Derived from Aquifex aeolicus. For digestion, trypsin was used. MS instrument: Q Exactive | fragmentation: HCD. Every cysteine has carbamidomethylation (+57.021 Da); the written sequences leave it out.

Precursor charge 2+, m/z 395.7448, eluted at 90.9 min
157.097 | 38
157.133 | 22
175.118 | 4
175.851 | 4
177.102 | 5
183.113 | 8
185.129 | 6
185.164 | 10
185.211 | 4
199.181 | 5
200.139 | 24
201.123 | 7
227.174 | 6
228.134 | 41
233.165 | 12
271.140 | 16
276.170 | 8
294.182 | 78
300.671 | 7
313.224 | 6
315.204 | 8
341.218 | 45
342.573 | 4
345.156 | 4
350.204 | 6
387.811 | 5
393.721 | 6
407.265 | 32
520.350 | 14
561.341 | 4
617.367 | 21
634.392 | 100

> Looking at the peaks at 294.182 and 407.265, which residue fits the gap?
Here the gap is 113.083, a match for leucine or isoleucine (L/I) with its residue mass of 113.084.

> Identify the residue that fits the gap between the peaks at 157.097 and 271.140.
Gap: 114.043 | Match: asparagine (N) | Residue mass: 114.043

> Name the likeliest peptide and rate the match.
GVNLLFK
How sure: probable, 95%

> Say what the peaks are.
b2 157.097
internal-LL-CO 199.181
internal-NL-CO 200.139
internal-LL 227.174
internal-NL 228.134
b3 271.140
y2-H2O 276.170
y2 294.182
internal-NLL 341.218
y3 407.265
y4 520.350
y5-NH3 617.367
y5 634.392